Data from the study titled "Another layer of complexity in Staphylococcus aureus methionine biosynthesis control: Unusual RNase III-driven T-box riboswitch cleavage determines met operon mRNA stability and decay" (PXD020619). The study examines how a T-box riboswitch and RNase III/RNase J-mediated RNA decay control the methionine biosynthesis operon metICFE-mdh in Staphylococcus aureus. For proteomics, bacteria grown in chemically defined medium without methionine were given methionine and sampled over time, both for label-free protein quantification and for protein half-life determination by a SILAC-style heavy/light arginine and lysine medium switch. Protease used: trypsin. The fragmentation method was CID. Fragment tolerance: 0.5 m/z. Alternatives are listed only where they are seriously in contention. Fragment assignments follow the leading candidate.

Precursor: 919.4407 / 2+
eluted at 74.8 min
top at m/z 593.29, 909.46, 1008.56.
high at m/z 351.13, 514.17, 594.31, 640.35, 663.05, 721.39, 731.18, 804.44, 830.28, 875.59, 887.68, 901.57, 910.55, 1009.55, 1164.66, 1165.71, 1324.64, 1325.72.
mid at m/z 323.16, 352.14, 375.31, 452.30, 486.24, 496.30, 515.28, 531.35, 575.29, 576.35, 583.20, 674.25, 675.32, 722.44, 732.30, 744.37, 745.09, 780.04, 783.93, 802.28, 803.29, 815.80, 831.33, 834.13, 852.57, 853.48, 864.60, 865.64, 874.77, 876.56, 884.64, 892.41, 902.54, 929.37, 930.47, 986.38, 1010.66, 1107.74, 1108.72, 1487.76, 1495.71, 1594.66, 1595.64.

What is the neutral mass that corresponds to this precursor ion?
With 1.00728 as the proton mass, (m/z − 1.00728) × 2 = 1836.867 Da.

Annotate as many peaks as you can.
323.16: a4
351.13: b4
352.14: b4 isotope
486.24: a5
514.17: b5
515.28: b5 isotope
575.29: y5-H2O
593.29: y5
594.31: y5 isotope
663.05: y12++ or b13-H2O++
674.25: b6
675.32: b6 isotope
721.39: y6
722.44: y6 isotope
731.18: b7
732.30: b7 isotope
744.37: y13++
780.04: y14++
830.28: b8
831.33: b8 isotope
852.57: y7
853.48: y7 isotope
892.41: y8-NH3
909.46: y8
929.37: b9
930.47: b9 isotope
986.38: b10
1008.56: y9
1009.55: y9 isotope
1164.66: y11
1165.71: y11 isotope
1324.64: y12
1325.72: y12 isotope
1487.76: y13

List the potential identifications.
[Gln->pyro-Glu]-QPAAYC[Carbamidomethyl]GVVGMKPTYGR
Estimated confidence: very strong, 99%
Close rivals: n/a

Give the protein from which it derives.
Glutamyl-tRNA(Gln) amidotransferase subunit A (gatA, A6QIC8), residues 181 to 197.

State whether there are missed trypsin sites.
There are none.

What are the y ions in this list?
y5, y6, y7, y8, y9, y11, y12, y13 and y14.

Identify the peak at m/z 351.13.
The annotation at m/z 351.13 is b4, which stands for the first 4 residues (QPAA), charge 1+.